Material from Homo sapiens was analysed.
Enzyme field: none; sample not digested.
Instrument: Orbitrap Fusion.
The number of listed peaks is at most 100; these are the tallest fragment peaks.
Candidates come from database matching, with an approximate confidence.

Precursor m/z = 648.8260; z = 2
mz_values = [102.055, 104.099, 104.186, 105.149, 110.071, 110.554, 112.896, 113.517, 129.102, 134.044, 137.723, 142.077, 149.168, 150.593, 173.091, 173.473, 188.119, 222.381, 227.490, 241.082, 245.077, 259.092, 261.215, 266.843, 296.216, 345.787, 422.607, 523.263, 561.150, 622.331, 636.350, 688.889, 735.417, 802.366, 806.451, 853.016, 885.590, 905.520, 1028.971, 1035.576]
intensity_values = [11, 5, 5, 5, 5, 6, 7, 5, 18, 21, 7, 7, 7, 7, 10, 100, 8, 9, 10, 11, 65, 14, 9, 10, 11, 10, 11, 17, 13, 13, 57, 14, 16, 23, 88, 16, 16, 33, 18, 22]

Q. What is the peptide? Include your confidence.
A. ISGQHLVAVEED
Confidence: 99%

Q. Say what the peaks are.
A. 102.055 is imm E, 110.071 is imm H, 134.044 is y1, 241.082 is int. EE-18, 245.077 is y2-18, 259.092 is int. EE, 523.263 is b5, 636.350 is b6, 735.417 is b7, 806.451 is b8, 905.520 is b9

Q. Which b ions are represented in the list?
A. b5, b6, b7, b8 and b9.

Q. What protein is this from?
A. Nucleophosmin (NPM1, P06748), residues 111 to 122.

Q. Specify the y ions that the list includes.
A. y1.